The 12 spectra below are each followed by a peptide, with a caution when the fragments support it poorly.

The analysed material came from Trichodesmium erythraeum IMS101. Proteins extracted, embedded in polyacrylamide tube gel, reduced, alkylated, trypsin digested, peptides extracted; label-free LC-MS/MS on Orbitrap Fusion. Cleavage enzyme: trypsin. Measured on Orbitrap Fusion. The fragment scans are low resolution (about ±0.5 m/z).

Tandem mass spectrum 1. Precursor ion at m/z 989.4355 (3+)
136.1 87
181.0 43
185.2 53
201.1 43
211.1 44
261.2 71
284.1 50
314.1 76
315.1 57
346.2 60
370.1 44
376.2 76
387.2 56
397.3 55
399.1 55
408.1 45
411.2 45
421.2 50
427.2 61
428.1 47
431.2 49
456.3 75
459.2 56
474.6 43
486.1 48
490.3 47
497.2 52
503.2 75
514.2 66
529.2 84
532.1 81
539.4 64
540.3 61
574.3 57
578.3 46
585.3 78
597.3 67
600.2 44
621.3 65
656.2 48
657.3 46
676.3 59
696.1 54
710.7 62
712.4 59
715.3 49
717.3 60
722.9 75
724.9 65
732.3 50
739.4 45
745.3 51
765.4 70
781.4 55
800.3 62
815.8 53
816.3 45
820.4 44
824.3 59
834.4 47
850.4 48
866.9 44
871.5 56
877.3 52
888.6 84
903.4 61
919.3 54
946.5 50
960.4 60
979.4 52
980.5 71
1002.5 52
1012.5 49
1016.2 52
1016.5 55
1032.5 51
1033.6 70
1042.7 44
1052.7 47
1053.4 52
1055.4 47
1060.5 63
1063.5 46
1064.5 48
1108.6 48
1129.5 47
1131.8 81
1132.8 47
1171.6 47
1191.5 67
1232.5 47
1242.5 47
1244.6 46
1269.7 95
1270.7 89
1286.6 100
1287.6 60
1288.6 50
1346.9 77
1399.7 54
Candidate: no confident match

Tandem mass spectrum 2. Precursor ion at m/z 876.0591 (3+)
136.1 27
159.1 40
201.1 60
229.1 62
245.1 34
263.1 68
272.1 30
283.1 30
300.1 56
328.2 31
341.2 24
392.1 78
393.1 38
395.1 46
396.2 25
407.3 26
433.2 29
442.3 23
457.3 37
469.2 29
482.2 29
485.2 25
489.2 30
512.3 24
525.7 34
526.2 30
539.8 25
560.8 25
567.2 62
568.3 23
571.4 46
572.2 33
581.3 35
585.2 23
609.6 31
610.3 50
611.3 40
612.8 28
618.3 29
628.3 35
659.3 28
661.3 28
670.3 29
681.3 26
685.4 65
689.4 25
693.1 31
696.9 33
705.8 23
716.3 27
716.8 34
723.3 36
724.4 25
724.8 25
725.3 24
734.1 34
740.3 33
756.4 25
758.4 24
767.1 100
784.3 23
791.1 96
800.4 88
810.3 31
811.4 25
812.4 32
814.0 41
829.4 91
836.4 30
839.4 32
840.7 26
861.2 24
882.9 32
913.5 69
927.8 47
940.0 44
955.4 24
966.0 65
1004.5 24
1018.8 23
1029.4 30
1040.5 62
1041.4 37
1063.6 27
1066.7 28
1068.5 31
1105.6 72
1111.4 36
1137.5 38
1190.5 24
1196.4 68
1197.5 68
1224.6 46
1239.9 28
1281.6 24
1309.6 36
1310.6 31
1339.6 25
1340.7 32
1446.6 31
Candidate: not identified

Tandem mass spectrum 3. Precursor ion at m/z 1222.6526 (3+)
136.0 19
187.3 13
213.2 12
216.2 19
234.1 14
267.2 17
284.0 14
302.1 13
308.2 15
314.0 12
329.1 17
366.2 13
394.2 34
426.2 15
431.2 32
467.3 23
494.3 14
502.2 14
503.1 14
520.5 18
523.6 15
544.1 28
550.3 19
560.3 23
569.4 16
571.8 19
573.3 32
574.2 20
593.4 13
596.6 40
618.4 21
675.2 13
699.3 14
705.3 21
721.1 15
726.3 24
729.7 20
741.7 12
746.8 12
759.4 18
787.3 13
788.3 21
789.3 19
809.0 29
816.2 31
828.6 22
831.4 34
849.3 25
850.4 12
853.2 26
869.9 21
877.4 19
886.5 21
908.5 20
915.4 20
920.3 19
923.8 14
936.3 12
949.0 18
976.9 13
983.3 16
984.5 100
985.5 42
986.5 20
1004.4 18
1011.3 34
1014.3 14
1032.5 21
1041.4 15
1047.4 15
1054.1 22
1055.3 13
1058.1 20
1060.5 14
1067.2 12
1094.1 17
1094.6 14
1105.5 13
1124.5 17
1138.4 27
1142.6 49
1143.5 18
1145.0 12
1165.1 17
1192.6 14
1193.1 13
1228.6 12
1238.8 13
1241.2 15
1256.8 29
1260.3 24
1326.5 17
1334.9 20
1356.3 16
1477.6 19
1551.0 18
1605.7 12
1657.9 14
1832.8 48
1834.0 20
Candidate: not identified

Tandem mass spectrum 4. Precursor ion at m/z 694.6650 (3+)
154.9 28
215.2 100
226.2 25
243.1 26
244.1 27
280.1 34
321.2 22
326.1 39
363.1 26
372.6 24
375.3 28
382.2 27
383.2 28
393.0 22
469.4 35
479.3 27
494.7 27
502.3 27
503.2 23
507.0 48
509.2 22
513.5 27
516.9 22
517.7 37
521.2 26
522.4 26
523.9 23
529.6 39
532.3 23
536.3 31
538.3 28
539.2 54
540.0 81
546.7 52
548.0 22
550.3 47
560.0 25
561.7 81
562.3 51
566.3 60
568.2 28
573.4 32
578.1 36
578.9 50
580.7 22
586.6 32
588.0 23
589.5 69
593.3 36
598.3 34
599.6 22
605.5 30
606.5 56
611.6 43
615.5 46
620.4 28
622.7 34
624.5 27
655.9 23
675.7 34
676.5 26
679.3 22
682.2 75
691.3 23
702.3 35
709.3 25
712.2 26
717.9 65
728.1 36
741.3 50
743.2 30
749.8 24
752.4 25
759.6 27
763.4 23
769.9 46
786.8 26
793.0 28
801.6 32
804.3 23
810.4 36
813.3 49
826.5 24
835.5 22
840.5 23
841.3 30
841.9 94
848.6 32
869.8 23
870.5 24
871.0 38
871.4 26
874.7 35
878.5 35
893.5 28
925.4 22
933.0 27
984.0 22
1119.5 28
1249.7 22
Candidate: ELTGPSGQYEGDKQAM[Oxidation]INK [0.85] / another sequence or form [0.15]
What each peak is: a2 (215.2) | b2 (243.1) | y2-NH3 (244.1) | b4-H2O (383.2) | y4 (521.2) | b13++ (682.2) | y6-H2O (702.3) | y13++ (749.8) | b8-H2O (752.4) | y14++ (793.0) | y15++ (841.3) | y7 (848.6) | y16++ (869.8) | b11 (1119.5)

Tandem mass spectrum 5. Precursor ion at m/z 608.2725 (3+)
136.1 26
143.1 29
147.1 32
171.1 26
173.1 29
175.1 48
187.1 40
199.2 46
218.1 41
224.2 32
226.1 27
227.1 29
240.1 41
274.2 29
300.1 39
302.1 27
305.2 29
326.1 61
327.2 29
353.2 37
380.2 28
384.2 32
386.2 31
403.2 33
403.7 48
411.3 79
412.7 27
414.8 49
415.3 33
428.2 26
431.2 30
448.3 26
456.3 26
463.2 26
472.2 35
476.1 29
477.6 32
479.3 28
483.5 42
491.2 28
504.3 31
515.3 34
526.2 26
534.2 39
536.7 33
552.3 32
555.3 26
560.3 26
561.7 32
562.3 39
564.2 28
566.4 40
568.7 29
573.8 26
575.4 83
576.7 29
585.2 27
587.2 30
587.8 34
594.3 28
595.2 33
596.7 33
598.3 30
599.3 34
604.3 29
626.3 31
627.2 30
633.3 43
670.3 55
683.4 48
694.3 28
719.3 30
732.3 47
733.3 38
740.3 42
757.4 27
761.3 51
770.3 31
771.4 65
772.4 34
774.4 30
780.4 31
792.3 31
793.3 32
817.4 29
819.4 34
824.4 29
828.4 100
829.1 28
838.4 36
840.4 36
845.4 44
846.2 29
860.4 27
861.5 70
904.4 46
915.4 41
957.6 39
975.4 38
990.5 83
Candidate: unidentified

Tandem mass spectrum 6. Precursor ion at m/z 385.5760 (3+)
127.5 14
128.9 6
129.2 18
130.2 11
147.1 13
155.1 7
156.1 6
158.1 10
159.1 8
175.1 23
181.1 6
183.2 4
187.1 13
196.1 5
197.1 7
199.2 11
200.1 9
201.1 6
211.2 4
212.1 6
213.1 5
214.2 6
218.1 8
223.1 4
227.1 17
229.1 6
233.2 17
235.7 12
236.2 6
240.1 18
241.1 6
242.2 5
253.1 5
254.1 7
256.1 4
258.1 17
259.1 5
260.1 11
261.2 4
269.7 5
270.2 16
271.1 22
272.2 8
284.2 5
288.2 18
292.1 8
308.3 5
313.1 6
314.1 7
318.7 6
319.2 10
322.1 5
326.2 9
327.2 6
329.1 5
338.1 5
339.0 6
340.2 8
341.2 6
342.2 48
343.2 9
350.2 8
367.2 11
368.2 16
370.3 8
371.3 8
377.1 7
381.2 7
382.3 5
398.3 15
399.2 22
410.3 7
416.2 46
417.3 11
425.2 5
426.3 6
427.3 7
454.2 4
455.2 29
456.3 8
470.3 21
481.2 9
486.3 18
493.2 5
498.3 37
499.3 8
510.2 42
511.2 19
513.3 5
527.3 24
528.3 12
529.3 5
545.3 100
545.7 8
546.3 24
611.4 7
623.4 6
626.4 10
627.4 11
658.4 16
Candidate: KIGVIDLPTAK [0.95]
What each peak is: y1 (147.1) | y2 (218.1) | y3 (319.2) | b4 or y4-H2O (398.3) | y4-NH3 (399.2) | y4 (416.2) | y4 M+1 (417.3) | b6 (626.4)

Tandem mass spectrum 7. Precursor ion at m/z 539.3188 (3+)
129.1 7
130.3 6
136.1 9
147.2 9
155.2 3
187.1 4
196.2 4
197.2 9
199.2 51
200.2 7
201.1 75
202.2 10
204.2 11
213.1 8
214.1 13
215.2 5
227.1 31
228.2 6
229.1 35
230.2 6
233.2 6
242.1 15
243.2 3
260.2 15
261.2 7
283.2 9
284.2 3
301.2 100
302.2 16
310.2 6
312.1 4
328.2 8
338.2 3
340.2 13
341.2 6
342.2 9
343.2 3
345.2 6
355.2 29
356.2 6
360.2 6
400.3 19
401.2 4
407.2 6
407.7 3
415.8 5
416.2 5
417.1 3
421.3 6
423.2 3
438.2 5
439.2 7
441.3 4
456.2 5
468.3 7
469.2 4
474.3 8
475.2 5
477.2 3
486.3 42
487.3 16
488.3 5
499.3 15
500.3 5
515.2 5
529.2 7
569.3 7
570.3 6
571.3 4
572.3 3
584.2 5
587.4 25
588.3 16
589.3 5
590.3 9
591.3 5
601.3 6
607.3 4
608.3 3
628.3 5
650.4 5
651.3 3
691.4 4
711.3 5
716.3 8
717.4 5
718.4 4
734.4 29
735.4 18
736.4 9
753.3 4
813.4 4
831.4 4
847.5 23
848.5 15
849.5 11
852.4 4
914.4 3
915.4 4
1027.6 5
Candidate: ILQSFKPRLSTINV [0.15] / NWRPHILVLSGVPK [0.10] / another sequence or form [0.75]
The fragments do not clearly separate these candidates.
What each peak is (best match): a2 (199.2) | y2-H2O (214.1) | b2 (227.1) | y3 (345.2) | b3 (355.2) | b3 M+1 (356.2) | b8++ (486.3) | y9 (1027.6)

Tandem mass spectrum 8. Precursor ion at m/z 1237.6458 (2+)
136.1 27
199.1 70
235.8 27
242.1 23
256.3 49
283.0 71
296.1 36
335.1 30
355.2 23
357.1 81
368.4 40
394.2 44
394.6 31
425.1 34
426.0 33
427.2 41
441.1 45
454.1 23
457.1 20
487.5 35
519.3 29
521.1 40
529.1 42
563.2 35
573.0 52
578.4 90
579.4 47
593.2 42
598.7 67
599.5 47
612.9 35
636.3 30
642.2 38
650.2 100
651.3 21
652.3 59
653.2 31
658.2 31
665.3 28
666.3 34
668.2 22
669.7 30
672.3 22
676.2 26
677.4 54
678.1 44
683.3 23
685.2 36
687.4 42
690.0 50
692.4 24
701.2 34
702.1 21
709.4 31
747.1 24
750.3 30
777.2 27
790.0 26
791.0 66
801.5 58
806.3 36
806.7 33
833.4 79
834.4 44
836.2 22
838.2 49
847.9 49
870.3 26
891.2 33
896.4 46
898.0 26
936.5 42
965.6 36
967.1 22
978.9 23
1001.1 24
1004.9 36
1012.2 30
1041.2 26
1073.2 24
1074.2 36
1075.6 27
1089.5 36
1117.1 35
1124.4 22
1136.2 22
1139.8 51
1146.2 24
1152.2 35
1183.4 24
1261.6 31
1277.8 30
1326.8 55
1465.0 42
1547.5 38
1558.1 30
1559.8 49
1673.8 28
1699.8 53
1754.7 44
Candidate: not identified

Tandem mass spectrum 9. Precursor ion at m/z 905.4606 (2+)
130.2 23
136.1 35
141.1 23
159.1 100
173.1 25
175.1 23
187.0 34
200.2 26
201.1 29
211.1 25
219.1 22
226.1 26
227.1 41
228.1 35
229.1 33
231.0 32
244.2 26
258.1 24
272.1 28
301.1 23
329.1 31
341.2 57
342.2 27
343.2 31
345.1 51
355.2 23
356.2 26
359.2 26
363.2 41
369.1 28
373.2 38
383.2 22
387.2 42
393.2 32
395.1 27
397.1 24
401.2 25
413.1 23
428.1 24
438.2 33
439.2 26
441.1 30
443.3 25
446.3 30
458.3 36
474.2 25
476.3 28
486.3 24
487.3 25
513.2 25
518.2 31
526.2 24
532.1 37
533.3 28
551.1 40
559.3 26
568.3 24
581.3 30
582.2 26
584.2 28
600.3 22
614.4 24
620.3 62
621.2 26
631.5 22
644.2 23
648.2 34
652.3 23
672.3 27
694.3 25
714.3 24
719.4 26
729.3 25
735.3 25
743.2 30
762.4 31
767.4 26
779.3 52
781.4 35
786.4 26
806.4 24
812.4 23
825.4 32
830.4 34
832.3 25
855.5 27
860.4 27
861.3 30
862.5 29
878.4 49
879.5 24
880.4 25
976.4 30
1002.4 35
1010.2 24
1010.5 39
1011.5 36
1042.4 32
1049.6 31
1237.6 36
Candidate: SLWWNIYQVSGITDK [0.98]
What each peak is: imm Y (136.1) | imm W (159.1) | a2 (173.1) | b2 (201.1) | a3 (359.2) | y3 (363.2) | b3-H2O (369.1) | b3 (387.2) | y4 (476.3) | y5 (533.3) | y6 (620.3) | y6 M+1 (621.2) | y7 (719.4) | y9 (1010.5) | y11 (1237.6)

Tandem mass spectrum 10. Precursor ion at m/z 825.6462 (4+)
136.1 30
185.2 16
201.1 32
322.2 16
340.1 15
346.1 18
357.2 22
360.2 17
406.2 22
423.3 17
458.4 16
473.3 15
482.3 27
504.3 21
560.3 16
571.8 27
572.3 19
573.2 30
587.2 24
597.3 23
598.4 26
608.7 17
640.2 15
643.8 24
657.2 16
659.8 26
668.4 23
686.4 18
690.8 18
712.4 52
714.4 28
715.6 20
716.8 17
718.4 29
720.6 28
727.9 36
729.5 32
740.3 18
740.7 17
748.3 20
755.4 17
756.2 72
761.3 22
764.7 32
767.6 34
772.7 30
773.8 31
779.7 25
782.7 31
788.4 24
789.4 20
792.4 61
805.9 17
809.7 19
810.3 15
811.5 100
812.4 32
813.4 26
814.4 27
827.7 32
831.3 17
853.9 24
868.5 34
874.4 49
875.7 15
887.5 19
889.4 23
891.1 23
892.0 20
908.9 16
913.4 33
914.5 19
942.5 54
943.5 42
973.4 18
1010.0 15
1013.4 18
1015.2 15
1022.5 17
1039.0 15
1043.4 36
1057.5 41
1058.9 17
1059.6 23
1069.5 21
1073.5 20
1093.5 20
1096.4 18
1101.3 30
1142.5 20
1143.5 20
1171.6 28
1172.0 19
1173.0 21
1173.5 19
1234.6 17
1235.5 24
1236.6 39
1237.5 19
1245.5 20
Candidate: LRDVLDTEAEVDEEDRNNIDM[Oxidation]PPINGSVK [0.90]
What each peak is: y5 (504.3) | b10++ (571.8) | b5 (597.3) | b6 (712.4) | y7 (714.4) | y8 (811.5) | y8 M+1 (812.4) | b8 (942.5) | b9 (1013.4) | b18++ (1057.5) | y10 (1073.5) | b10 (1142.5) | b20++ (1171.6)

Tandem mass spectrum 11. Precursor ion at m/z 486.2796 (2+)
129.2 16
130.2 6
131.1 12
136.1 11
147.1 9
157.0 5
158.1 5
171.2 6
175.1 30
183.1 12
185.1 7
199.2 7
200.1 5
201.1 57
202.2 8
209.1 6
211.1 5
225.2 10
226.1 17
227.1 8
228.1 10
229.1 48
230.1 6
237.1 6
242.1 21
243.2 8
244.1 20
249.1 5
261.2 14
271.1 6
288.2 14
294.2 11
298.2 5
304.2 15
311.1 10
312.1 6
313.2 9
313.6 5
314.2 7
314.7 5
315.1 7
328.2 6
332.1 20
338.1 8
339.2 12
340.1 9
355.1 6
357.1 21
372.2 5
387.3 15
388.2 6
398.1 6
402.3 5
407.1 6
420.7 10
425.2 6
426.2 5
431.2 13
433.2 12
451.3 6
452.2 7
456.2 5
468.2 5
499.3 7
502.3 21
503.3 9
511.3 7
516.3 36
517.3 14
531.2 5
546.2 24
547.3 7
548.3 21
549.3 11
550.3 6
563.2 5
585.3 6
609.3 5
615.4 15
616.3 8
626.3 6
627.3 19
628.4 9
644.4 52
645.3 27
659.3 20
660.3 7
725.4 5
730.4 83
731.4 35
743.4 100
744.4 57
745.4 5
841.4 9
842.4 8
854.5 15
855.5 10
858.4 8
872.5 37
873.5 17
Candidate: ENILAVANK [0.90] / VEVQEVLR [0.05]
The fragments do not clearly separate these candidates.
What each peak is (best match): y1-H2O (129.2) | y1 (147.1) | b2-H2O (226.1) | b2 (244.1) | y2 (261.2) | y3 (332.1) | b3-H2O (339.2) | b3 (357.1) | y4 (431.2) | b4-H2O (452.2) | y5 (502.3) | y5 M+1 (503.3) | y6 (615.4)

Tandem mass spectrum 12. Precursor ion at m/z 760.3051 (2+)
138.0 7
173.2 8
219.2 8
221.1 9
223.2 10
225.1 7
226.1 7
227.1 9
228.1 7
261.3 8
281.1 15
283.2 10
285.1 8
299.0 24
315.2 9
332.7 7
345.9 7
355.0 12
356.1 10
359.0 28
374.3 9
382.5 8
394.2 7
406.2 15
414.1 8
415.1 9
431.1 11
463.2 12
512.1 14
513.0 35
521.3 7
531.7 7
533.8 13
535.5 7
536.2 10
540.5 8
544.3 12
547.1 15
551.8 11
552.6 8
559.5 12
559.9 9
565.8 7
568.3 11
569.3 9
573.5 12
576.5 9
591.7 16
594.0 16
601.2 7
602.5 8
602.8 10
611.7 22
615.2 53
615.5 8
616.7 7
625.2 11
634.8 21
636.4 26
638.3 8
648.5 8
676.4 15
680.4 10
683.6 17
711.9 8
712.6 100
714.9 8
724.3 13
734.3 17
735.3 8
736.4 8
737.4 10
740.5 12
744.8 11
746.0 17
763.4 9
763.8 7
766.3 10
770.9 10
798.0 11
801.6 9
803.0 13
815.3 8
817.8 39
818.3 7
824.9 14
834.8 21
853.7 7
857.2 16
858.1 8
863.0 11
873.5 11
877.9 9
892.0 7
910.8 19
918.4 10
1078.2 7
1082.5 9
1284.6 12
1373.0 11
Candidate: unidentified